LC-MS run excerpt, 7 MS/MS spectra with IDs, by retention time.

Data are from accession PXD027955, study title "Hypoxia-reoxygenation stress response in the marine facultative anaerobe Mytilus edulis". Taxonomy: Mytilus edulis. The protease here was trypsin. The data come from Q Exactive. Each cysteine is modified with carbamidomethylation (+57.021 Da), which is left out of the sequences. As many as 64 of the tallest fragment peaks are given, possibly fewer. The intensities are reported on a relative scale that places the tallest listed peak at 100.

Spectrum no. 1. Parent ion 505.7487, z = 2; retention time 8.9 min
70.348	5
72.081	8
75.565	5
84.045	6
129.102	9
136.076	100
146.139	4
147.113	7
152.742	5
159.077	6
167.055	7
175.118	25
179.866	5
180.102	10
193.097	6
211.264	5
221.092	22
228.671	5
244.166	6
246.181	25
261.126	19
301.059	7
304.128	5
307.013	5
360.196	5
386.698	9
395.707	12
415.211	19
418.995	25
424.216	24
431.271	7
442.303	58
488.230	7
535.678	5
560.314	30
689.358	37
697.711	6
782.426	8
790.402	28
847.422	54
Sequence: YGTEEQKR
Confidence: 99%
Alternative assignments: none close
Elemental formula: C42H67N13O16; Calculated mass: 1009.4829 Da; Error: -0.0 ppm; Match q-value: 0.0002
Peak assignments:
84.045  Imm-E-H2O
136.076  Imm-Y
159.077  int. GT
175.118  y_1
193.097  a_2
221.092  b_2
304.128  b_3-H2O
386.698  y_6-H2O 2+
395.707  y_6 2+
415.211  y_7-H2O 2+
424.216  y_7 2+
431.271  y_3
560.314  y_4
689.358  y_5
790.402  y_6
847.422  y_7

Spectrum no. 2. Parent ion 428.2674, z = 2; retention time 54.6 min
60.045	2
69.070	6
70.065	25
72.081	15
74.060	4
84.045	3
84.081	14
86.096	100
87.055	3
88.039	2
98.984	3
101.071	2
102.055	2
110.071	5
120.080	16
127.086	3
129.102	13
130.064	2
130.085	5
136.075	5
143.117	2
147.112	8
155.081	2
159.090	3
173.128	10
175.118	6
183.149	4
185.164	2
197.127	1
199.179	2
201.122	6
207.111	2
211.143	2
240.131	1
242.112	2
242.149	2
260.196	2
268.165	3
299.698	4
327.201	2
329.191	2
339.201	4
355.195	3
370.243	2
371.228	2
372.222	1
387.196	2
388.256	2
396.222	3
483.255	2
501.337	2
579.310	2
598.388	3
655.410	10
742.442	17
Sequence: ISGPLQIK
Confidence: 99%
Alternative assignments: none close
Elemental formula: C39H70N10O11; Calculated mass: 854.5226 Da; Error: -2.7 ppm; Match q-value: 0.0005; Taxon: Mytilus edulis
Peak assignments:
60.045  Imm-S
70.065  Imm-P
84.045  Imm-Q-NH3
84.081  Imm-K-NH3
86.096  Imm-L/I
101.071  Imm-Q
127.086  int. GP-CO
129.102  y_1-H2O
130.085  y_1-NH3
147.112  y_1
155.081  int. GP
173.128  a_2
183.149  int. PL-CO
201.122  b_2
211.143  int. PL
240.131  b_3-H2O
242.112  int. SGP
242.149  int. LQ
260.196  y_2
268.165  int. GPL
299.698  y_5 2+
327.201  a_4
339.201  int. PLQ
355.195  b_4
370.243  y_3-H2O
371.228  y_3-NH3
388.256  y_3
396.222  int. GPLQ
501.337  y_4
579.310  b_6-NH3
598.388  y_5
655.410  y_6
742.442  y_7

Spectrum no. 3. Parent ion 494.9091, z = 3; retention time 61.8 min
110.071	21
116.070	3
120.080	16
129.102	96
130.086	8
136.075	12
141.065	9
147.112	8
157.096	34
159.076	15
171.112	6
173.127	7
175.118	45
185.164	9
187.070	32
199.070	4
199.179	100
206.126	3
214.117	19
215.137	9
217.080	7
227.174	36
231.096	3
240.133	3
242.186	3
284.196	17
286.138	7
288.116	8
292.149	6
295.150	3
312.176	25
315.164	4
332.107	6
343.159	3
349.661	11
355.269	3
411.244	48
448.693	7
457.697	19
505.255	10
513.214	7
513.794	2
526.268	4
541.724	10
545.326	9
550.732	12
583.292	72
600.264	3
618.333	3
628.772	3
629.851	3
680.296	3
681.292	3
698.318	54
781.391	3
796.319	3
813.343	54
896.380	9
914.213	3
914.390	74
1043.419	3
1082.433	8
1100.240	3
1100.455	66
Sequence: LLGVGETDDGDVHR
Confidence: 99%
Alternative assignments: none close
Elemental formula: C61H99N19O24; Calculated mass: 1481.7110 Da; Error: -3.7 ppm; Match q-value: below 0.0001
Peak assignments:
110.071  Imm-H
129.102  int. GV-CO
157.096  int. GV
159.076  int. GE-CO
171.112  int. LG
175.118  y_1
187.070  int. GE
199.070  int. TD-H2O
199.179  a_2
206.126  y_3 2+
214.117  int. GVG
217.080  int. TD
227.174  b_2
231.096  int. ET
284.196  b_3
286.138  int. VGE
288.116  int. GET
292.149  y_5 2+
295.150  y_2-NH3
312.176  y_2
332.107  int. TDD
343.159  int. GVGE
349.661  y_6 2+
411.244  y_3
448.693  y_8-H2O 2+
457.697  y_8 2+
513.214  y_9-H2O 2+
526.268  y_4
541.724  y_10-H2O 2+
550.732  y_10 2+
583.292  y_5
600.264  y_11 2+
628.772  y_12 2+
681.292  y_6-NH3
698.318  y_6
796.319  y_7-NH3
813.343  y_7
896.380  y_8-H2O
914.390  y_8
1082.433  y_10-H2O
1100.455  y_10

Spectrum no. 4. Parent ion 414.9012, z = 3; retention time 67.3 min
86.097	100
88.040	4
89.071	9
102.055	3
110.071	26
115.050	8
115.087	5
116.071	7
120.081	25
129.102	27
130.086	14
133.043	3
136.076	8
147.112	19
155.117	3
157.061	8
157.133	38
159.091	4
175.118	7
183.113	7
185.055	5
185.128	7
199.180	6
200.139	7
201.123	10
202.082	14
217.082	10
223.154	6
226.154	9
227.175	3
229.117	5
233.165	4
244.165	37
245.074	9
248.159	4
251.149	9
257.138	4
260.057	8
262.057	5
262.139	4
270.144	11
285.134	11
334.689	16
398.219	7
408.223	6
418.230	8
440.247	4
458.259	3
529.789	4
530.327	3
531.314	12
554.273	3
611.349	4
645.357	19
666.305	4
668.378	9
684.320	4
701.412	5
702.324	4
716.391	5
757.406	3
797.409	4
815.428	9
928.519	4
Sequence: SNILFHLSSPK
Confidence: 99%
Alternative assignments: none close
Elemental formula: C57H91N15O16; Calculated mass: 1241.6768 Da; Error: +4.0 ppm; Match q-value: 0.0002
Peak assignments:
86.097  Imm-L/I
110.071  Imm-H
120.081  Imm-F
129.102  y_1-H2O
130.086  y_1-NH3
147.112  y_1
183.113  int. LS-H2O
185.055  b_2-NH3
199.180  int. IL-CO
201.123  int. LS
202.082  b_2
223.154  int. HL-CO
226.154  y_2-H2O
227.175  int. IL
244.165  y_2
251.149  int. HL
257.138  int. FH-CO
285.134  int. FH
334.689  y_6 2+
398.219  int. LFH
408.223  y_7 2+
418.230  y_4
531.314  y_5
668.378  y_6
815.428  y_7
928.519  y_8

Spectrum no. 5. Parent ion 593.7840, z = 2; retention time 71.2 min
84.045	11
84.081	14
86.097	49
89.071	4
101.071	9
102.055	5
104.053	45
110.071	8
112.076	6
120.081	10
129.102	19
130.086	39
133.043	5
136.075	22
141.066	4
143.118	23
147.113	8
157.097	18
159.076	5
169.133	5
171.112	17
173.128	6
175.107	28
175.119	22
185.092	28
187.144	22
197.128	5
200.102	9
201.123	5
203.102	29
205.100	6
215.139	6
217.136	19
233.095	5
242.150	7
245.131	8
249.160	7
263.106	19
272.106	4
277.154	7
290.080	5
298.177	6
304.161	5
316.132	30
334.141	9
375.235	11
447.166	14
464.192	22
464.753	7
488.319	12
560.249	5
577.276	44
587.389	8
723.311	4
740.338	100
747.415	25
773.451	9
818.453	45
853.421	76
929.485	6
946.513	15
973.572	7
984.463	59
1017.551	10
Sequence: TTMLYICER
Confidence: 99%
Alternative assignments: none close
Elemental formula: C50H83N13O16S2; Calculated mass: 1185.5522 Da; Error: +1.0 ppm; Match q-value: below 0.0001
Peak assignments:
84.045  Imm-E-H2O
86.097  Imm-L/I
102.055  Imm-E
104.053  Imm-M
133.043  Imm-C(cam)
136.075  Imm-Y
175.107  a_2
175.119  y_1
185.092  b_2-H2O
203.102  b_2
205.100  int. TM-CO
217.136  int. ML-CO
233.095  int. TM
245.131  int. ML
249.160  int. LY-CO
277.154  int. LY
290.080  int. CE
304.161  y_2
316.132  b_3-H2O
334.141  b_3
447.166  y_3-NH3
464.192  y_3
560.249  y_4-NH3
577.276  y_4
723.311  y_5-NH3
740.338  y_5
853.421  y_6
984.463  y_7

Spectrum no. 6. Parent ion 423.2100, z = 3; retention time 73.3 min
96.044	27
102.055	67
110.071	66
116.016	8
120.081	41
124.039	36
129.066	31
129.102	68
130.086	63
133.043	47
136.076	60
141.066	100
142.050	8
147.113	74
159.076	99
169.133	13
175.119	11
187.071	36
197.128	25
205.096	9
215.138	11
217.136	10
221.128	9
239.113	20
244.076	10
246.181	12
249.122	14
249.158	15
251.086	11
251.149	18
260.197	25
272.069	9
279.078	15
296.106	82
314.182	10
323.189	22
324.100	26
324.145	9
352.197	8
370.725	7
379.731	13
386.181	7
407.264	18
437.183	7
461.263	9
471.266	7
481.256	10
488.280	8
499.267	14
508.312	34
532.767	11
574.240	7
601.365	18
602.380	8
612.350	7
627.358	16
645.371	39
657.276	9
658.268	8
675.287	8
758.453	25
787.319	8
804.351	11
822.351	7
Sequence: GECYLHTFLK
Confidence: 99%
Alternative assignments: none close
Elemental formula: C58H86N14O16S; Calculated mass: 1266.6067 Da; Error: +1.2 ppm; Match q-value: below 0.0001
Peak assignments:
102.055  Imm-E
110.071  Imm-H
120.081  Imm-F
129.102  y_1-H2O
130.086  y_1-NH3
133.043  Imm-C(cam)
136.076  Imm-Y
147.113  y_1
159.076  a_2
187.071  b_2
221.128  int. TF-CO
239.113  int. HT
249.122  int. TF
251.149  int. LH
260.197  y_2
296.106  int. CY-CO
314.182  y_5-H2O 2+
323.189  y_5 2+
324.100  int. CY
352.197  int. LHT
370.725  y_6-H2O 2+
379.731  y_6 2+
386.181  int. HTF
407.264  y_3
437.183  int. CYL
461.263  y_7 2+
499.267  int. LHTF
508.312  y_4
532.767  y_8-NH3 2+
574.240  int. CYLH
627.358  y_5-H2O
645.371  y_5
758.453  y_6

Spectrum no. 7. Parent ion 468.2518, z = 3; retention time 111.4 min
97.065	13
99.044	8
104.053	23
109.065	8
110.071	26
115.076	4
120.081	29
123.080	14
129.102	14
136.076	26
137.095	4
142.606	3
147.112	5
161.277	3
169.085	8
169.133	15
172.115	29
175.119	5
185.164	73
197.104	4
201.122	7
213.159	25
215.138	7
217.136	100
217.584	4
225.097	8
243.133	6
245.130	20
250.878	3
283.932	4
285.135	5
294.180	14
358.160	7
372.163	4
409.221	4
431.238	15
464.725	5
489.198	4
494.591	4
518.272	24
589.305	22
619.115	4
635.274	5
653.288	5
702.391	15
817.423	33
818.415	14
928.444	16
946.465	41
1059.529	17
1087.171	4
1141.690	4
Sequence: VIMLEDLASHFK
Confidence: 99%
Alternative assignments: none close
Elemental formula: C64H103N15O18S; Calculated mass: 1401.7326 Da; Error: +0.7 ppm; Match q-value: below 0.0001; Taxon: Mytilus edulis
Peak assignments:
104.053  Imm-M
110.071  Imm-H
120.081  Imm-F
129.102  y_1-H2O
147.112  y_1
185.164  a_2
197.104  int. SH-CO
213.159  b_2
215.138  int. LE-CO
217.136  int. IM-CO
225.097  int. SH
243.133  int. LE
245.130  int. IM
285.135  int. HF
294.180  y_2
358.160  int. LED
372.163  int. SHF
409.221  y_7 2+
431.238  y_3
464.725  y_8-H2O 2+
489.198  int. MLED
518.272  y_4
589.305  y_5
702.391  y_6
817.423  y_7
928.444  y_8-H2O
946.465  y_8
1059.529  y_9